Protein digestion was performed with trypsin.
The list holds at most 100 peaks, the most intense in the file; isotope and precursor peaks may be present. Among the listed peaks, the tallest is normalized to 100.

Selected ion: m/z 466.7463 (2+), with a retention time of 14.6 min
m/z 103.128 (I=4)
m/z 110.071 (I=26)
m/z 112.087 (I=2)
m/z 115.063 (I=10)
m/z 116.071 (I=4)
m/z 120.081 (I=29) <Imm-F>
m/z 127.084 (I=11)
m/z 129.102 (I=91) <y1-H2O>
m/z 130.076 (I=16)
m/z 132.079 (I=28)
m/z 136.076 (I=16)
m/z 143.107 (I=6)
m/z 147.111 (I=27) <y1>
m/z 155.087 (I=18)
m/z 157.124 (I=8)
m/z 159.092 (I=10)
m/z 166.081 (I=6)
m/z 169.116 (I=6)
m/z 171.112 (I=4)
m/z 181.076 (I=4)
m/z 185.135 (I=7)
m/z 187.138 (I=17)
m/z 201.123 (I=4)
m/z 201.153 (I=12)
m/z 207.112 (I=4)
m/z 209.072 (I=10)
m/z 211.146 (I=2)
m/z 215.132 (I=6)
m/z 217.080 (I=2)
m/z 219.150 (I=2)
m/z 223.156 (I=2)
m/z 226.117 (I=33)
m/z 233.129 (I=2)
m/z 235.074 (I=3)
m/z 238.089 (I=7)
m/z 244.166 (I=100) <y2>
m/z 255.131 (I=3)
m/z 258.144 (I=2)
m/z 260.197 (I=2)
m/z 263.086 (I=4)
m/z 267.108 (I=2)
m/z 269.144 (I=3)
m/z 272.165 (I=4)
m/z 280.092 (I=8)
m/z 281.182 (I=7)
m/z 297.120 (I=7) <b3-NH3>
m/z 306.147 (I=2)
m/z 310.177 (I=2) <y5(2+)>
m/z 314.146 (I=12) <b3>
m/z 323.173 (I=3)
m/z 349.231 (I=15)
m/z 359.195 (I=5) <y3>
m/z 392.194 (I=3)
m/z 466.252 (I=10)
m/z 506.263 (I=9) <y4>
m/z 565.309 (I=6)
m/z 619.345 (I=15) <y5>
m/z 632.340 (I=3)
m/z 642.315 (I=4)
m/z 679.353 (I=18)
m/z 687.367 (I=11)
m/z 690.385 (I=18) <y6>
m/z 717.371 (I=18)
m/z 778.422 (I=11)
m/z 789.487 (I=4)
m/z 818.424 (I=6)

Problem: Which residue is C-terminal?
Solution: Residue: lysine (K).

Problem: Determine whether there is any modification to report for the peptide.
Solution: No, none.

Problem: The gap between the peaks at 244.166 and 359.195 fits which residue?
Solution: Difference 115.029, in line with aspartate (D) (residue mass 115.027).

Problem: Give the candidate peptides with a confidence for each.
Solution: NQALFDPK
How sure: high